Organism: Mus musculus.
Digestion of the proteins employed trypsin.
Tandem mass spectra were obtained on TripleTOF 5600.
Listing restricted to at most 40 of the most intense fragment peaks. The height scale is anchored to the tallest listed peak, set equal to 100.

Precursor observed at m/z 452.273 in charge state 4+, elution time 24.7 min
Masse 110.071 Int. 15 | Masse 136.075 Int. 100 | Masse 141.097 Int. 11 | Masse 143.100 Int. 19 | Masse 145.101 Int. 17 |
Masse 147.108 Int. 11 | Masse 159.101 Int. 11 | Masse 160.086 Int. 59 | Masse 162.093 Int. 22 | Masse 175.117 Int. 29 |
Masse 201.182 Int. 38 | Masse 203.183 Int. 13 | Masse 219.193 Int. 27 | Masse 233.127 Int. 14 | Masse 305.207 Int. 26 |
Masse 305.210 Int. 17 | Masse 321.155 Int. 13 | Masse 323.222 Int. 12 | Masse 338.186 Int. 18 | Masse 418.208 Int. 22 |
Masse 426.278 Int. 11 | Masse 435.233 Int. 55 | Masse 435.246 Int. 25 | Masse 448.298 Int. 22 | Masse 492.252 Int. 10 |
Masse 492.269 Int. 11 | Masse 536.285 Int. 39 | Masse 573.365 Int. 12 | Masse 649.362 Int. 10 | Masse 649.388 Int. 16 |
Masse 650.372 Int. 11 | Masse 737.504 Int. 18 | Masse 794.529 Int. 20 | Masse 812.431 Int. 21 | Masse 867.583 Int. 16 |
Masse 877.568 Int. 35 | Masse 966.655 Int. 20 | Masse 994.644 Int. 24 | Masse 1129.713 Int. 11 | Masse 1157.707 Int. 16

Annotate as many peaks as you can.
175.117 [y1 +R]; 338.186 [y2 +Y]; 435.233 [y3 +P]; 536.285 [y4 +T]; 649.362 [y5 +L]; 812.431 [y6 +Y]; 737.504 [b1 +(+304.21)-K(+304.21)]; 794.529 [b2 +G]; 448.298 [b3++ +T]; 994.644 [b4 +V]; 1157.707 [b5 +Y]; 321.155 [y2-NH3]; 418.208 [y3-NH3]; 877.568 [b3-H2O]; 867.583 [a3]; 966.655 [a4]; 1129.713 [a5]; 136.075 [immonium Y]; 305.210 [intact tag]

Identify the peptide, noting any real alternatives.
1. (+304.21)-K(+304.21)GTVYLTPYR 0.99

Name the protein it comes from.
WW domain-binding protein 2 (Wbp2, P97765), residues 47 to 56.